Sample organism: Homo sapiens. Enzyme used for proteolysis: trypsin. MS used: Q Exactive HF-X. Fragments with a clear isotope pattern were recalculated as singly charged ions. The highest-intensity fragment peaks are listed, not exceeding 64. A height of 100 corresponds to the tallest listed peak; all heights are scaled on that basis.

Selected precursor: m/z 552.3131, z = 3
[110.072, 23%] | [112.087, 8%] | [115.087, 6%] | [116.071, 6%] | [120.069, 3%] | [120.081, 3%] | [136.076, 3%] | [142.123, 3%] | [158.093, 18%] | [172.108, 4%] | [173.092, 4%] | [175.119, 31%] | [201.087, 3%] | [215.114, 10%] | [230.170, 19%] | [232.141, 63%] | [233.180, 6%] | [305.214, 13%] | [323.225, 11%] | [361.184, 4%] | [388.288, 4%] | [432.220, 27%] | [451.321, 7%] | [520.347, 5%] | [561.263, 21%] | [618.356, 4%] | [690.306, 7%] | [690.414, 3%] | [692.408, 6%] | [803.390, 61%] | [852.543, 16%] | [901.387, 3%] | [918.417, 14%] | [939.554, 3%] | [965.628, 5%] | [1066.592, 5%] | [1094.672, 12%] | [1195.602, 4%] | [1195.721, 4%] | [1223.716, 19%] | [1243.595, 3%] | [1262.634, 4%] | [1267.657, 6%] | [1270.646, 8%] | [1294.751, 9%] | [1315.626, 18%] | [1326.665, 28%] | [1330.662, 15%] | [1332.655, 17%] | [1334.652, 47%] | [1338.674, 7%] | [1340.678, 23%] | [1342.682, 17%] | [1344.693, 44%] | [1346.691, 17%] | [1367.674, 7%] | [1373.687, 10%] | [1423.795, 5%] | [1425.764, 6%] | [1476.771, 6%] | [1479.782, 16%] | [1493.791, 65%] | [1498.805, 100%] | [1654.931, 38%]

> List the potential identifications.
{"[TMTpro]-K[TMTpro]DLEEAEGR": "99%"}

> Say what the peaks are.
175.119 y1, 232.141 y2, 361.184 y3, 432.220 y4, 561.263 y5, 690.306 y6, 803.390 y7, 918.417 y8, 852.543 b2, 965.628 b3, 1094.672 b4, 1223.716 b5, 1294.751 b6, 1423.795 b7, 158.093 y1-NH3, 215.114 y2-NH3, 901.387 y8-NH3, 1195.721 a5, 1654.931 parent, 112.087 immonium R-NH3, 305.214 whole tag